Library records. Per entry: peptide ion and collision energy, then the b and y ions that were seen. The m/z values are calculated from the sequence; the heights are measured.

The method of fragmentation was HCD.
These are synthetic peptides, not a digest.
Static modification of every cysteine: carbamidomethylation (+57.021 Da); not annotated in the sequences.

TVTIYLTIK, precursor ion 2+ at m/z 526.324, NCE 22
201.123 = 410 = b2, 302.171 = 60 = b3, 361.245 = 20 = y3, 426.265 = 80 = y7²⁺, 474.329 = 20 = y4, 637.392 = 140 = y5,
750.476 = 100 = y6, 851.524 = 999 = y7

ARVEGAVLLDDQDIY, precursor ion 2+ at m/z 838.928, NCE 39
182.081 = 170 = y1, 228.146 = 100 = b2, 295.165 = 70 = y2, 327.214 = 40 = b3, 342.195 = 140 = b7²⁺, 398.737 = 30 = b8²⁺,
456.257 = 360 = b4, 513.278 = 80 = b5, 584.315 = 500 = b6, 683.383 = 999 = b7, 796.468 = 949 = b8, 909.552 = 330 = b9,
1024.579 = 480 = b10, 1139.605 = 410 = b11, 1267.664 = 50 = b12, 1382.691 = 350 = b13

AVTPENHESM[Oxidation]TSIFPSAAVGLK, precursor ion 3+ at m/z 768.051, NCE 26
147.113 = 20 = y1, 171.113 = 290 = b2, 272.160 = 200 = b3, 317.218 = 50 = y3, 371.727 = 280 = y8²⁺, 416.287 = 40 = y4,
445.261 = 190 = y9²⁺, 487.324 = 20 = y5, 558.361 = 20 = y6, 607.261 = 60 = b11²⁺, 645.393 = 90 = y7, 650.777 = 80 = b12²⁺,
707.319 = 30 = b13²⁺, 742.446 = 999 = y8, 749.358 = 60 = b7, 780.854 = 20 = b14²⁺, 829.380 = 30 = b15²⁺, 845.927 = 20 = y16²⁺,
878.400 = 10 = b8, 889.514 = 579 = y9, 902.949 = 10 = y17²⁺, 965.432 = 20 = b9, 967.470 = 20 = y18²⁺, 1002.598 = 150 = y10,
1015.996 = 350 = y19²⁺, 1066.520 = 180 = y20²⁺, 1089.630 = 50 = y11, 1112.468 = 40 = b10, 1190.678 = 30 = y12, 1213.515 = 20 = b11,
1300.547 = 40 = b12, 1413.631 = 50 = b13, 1560.700 = 30 = b14